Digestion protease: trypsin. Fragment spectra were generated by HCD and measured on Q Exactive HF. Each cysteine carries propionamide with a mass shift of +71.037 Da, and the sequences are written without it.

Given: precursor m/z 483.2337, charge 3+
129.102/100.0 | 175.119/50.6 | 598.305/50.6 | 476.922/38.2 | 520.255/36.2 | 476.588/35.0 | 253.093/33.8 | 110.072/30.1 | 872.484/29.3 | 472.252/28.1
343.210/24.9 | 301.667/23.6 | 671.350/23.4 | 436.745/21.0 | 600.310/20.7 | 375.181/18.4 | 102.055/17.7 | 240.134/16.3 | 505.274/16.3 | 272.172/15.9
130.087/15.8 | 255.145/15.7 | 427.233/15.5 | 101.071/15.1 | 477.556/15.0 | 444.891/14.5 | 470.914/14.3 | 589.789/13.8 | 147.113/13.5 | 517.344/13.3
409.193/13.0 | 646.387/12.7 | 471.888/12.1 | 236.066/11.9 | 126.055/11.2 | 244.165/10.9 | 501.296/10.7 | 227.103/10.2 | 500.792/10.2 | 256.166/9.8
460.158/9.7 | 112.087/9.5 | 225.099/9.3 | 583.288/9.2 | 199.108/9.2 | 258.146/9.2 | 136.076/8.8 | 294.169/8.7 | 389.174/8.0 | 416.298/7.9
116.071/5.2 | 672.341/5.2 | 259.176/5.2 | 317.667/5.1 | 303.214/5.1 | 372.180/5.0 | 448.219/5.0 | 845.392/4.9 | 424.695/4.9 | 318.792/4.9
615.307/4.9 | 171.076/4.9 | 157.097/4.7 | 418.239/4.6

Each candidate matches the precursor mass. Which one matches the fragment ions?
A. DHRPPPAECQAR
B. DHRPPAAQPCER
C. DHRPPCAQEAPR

C. Matches among the b and y ions: 6 for A, 6 for B and 13 for C.

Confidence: firm
Assignments: 101.071 [immonium Q] | 102.055 [immonium E] | 110.072 [immonium H] | 112.087 [immonium R-17] | 175.119 [y(1)] | 225.099 [a(2)] | 253.093 [b(2)] | 255.145 [y(2)-17] | 272.172 [y(2)] | 343.210 [y(3)] | 389.174 [b(6)(2+)] | 409.193 [b(3)] | 424.695 [b(7)(2+)] | 444.891 [y(11)(3+)] | 472.252 [y(4)] | 477.556 [p-17(3+)] | 520.255 [y(9)(2+)] | 583.288 [y(5)-17] | 589.789 [y(10)-17(2+)] | 598.305 [y(10)(2+)] | 600.310 [y(5)] | 671.350 [y(6)] | 845.392 [y(7)]
Further peaks fit a co-eluting peptide: QSTEKPEETLKR [z=3] - 303.214 [y(2)] | 416.298 [y(3)] | 517.344 [y(4)] | 646.387 [y(5)] | 872.484 [y(7)]